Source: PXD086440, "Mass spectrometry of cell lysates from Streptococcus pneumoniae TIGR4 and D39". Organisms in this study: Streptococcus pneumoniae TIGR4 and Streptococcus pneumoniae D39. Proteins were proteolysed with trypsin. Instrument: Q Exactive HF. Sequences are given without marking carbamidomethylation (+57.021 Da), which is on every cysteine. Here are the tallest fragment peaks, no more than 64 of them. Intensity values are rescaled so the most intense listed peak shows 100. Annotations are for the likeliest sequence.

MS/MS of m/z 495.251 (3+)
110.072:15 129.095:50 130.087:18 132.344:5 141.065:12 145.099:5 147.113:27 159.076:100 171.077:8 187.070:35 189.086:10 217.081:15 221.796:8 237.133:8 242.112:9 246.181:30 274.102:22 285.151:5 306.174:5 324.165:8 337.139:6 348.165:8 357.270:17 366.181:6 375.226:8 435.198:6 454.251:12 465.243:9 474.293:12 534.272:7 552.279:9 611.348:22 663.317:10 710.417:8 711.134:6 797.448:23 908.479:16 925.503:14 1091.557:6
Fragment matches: 147.113 [y1 +K], 246.181 [y2 +V], 375.226 [y3 +E], 474.293 [y4 +V], 611.348 [y5 +H], 306.174 [y5++], 710.417 [y6 +V], 797.448 [y7 +S], 925.503 [y8 +Q], 187.070 [b2 +DA], 130.087 [y1-NH3], 908.479 [y8-NH3], 454.251 [y8-H2O++], 159.076 [a2], 189.086 [internal-TD-CO], 217.081 [internal-TD], 237.133 [internal-VH], 274.102 [internal-TDG], 324.165 [internal-SVH], 465.243 [internal-VHVE], 110.072 [immonium H]
Putative IDs:
1. DATDGVQSVHVEVK | confident
Calculated monoisotopic mass: 1482.7314 Da; Explained intensity: 69%; Backbone bonds with an ion: 9 of 13; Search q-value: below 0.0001; Taxon: Streptococcus pneumoniae; Measured neutral mass: 1482.731 Da; Order not fixed by the main ion series: D1-A2, T3-V6